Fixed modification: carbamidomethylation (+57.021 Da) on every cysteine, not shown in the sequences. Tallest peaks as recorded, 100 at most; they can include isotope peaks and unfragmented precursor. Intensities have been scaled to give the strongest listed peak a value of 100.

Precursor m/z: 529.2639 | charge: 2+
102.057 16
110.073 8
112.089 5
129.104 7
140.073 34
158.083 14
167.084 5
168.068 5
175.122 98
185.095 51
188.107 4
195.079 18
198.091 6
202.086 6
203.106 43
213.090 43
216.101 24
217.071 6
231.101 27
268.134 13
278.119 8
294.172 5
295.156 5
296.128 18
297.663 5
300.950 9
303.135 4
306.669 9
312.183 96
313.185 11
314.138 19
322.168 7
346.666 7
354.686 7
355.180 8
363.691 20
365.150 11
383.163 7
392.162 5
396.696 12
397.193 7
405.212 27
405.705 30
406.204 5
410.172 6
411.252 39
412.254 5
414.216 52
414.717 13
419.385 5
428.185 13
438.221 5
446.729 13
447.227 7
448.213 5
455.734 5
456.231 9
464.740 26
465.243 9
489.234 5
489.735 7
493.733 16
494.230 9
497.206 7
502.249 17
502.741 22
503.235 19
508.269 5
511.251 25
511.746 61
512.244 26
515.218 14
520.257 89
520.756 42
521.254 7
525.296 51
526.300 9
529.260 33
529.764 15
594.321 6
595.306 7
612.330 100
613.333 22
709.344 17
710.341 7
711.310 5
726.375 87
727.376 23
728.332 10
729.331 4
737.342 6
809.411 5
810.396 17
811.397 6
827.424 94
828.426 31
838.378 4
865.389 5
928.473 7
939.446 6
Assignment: ETTNSNVHR - 0.99
Modified residues: none | Molecular formula: C41H68N16O17 | Monoisotopic mass: 1056.4948 Da | Intensity explained: 73% | Bond coverage: 8 of 8 | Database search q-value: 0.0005 | From protein: Cysteine desulfurase (sufS, A0A1D2JWC2) | Location: 46-54 | Taxon: Brochothrix thermosphacta | Observed mass: 1056.513 Da | Specificity: one end was not made by the enzyme | Residues whose order the peaks leave open: none
Fragment assignments: 175.122 y1 +R, 312.183 y2 +H, 411.252 y3 +V, 525.296 y4 +N, 612.330 y5 +S, 306.669 y5 2+, 726.375 y6 +N, 363.691 y6 2+, 827.424 y7 +T, 414.216 y7 2+, 928.473 y8 +T, 464.740 y8 2+, 231.101 b2 +ET, 294.172 y2-H2O, 295.156 y2-NH3, 508.269 y4-NH3, 594.321 y5-H2O, 595.306 y5-NH3, 297.663 y5-H2O 2+, 709.344 y6-NH3, 354.686 y6-H2O 2+, 355.180 y6-NH3 2+, 809.411 y7-H2O, 810.396 y7-NH3, 405.212 y7-H2O 2+, 405.705 y7-NH3 2+, 455.734 y8-H2O 2+, 456.231 y8-NH3 2+, 213.090 b2-H2O, 314.138 b3-H2O, 428.185 b4-H2O, 515.218 b5-H2O, 728.332 b7-H2O, 865.389 b8-H2O, 102.057 a1, 203.106 a2, 520.257 prec-H2O 2+, 529.260 prec 2+, 188.107 int. TN-CO, 198.091 int. TN-H2O, 202.086 int. NS, 216.101 int. TN, 303.135 int. TNS, 110.073 immonium H, 112.089 immonium R-NH3, 313.185 y2 isotope, 406.204 y7-NH3 2+ isotope, 412.254 y3 isotope, 414.717 y7 2+ isotope, 465.243 y8 2+ isotope, 520.756 prec-H2O 2+ isotope, 521.254 prec-H2O 2+ 2nd isotope, 526.300 y4 isotope, 529.764 prec 2+ isotope, 613.333 y5 isotope, 727.376 y6 isotope, 729.331 b7-H2O isotope, 811.397 y7-NH3 isotope, 828.426 y7 isotope

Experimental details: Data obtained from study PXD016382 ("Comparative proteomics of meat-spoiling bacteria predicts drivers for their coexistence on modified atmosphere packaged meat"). The protein sample was treated with trypsin for digestion. Note that the data were acquired on Q Exactive HF-X with HCD fragmentation.